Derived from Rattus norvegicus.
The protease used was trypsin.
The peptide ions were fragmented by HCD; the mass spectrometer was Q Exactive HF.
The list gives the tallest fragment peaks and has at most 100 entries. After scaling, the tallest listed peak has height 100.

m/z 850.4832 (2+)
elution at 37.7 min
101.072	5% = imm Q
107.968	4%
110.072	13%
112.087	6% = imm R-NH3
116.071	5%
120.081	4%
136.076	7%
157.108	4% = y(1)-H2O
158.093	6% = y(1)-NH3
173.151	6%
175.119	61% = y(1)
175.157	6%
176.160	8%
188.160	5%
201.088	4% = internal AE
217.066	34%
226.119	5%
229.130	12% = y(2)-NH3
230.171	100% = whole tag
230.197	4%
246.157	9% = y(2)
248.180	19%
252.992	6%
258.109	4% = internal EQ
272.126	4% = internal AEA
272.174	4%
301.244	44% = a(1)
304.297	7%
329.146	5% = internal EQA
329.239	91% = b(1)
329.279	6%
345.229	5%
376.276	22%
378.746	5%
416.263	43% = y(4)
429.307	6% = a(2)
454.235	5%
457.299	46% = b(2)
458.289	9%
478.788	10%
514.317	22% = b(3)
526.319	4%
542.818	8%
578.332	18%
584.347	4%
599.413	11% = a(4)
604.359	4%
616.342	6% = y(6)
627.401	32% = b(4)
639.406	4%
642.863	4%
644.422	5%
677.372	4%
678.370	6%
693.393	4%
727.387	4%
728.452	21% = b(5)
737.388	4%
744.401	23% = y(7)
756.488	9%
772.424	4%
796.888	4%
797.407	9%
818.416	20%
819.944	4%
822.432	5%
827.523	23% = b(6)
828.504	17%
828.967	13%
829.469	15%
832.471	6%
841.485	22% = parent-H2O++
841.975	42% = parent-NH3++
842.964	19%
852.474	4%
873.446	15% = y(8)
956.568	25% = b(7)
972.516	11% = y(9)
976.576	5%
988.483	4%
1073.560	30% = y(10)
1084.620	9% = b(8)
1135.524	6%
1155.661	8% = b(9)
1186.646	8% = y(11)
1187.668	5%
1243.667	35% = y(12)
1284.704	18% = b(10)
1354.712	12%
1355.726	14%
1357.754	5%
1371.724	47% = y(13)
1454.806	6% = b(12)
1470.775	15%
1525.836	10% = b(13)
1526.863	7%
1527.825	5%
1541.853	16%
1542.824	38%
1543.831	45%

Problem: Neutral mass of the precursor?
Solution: Using (m/z − 1.00728) × 2, the mass is 1698.952 Da.

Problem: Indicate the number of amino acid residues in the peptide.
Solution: 14 amino acid residues.

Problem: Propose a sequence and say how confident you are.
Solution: [TMT6plex]-VQGLTVEQAEAVAR
Reliability: 99%